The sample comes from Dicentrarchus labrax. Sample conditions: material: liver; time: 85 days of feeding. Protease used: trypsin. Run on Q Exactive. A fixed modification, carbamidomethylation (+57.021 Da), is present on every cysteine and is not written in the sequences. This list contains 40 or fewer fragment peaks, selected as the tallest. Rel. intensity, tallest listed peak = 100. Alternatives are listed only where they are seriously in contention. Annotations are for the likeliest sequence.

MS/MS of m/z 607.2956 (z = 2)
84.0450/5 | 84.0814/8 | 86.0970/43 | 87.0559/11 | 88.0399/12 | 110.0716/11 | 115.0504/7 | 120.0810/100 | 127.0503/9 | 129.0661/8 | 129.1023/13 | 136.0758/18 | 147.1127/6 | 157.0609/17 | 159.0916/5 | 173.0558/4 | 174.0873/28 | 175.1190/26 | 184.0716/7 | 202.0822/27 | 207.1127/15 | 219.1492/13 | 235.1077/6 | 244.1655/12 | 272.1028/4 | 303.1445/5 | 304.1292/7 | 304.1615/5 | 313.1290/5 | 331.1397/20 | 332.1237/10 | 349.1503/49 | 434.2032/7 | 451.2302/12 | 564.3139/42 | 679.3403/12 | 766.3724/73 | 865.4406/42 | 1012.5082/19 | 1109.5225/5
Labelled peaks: y1 +R 175.1190, y2 +E 304.1615, y3 +F 451.2302, y4 +I 564.3139, y5 +D 679.3403, y6 +S 766.3724, y7 +V 865.4406, y8 +F 1012.5082, b2 +NS 202.0822, b3 +F 349.1503, y3-NH3 434.2032, b2-H2O 184.0716, b3-H2O 331.1397, b3-NH3 332.1237, a1 87.0559, a2 174.0873, int SF-CO 207.1127, int SF 235.1077, immonium E-H2O 84.0450, immonium L/I 86.0970, immonium D 88.0399, immonium F 120.0810
Assignment: NSFVSDIFER (very strong)
Theoretical neutral mass: 1212.5775 Da | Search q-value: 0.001 | Measured neutral mass: 1212.577 Da | Termini: one end was not made by the enzyme